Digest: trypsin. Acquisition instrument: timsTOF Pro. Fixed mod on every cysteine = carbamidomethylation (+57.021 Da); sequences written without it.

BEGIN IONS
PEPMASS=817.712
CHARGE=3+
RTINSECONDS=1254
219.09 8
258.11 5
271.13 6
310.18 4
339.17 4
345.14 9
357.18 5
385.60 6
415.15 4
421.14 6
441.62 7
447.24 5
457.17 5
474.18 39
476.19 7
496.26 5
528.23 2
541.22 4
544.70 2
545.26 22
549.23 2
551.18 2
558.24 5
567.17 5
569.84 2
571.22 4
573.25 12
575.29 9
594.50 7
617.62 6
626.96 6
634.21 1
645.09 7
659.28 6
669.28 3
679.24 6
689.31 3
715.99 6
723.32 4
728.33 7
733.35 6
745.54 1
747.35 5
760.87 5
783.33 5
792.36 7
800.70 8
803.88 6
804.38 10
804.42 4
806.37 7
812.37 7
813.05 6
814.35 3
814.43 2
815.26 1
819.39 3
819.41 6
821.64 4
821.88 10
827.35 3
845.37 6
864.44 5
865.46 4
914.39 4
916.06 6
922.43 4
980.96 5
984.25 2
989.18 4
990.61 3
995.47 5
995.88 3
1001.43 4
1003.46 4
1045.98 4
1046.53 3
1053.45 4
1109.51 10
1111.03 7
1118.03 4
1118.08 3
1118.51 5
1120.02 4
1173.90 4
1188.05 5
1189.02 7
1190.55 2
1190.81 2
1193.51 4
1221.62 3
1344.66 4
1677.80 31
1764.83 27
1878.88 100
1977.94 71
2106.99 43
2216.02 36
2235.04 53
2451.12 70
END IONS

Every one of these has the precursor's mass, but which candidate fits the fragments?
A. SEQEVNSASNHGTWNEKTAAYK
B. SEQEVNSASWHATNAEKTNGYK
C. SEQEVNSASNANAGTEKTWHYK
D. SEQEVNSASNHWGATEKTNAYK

C, i.e. SEQEVNSASNANAGTEKTWHYK.

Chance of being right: 0.99
Annotation: y2 +YK = 310.18; y3 +H = 447.24; y7^2+ = 496.26; y9^2+ +GT = 575.29; y15 = 1677.80; y16 +S = 1764.83; y17 +N = 1878.88; y18 +V = 1977.94; y19 +E = 2106.99; y20 +Q = 2235.04; y20^2+ = 1118.03; b3 +SEQ = 345.14; b4 +E = 474.18; b5 +V = 573.25; b8 +NSA = 845.37; y18-17^2+ = 980.96; y20-17^2+ = 1109.51; b6-18 = 669.28; b8-18 = 827.35; b9-18 = 914.39; a5 = 545.26; precursor = 2451.12; internal EQ = 258.11; internal QEV-18 = 339.17; internal QEV = 357.18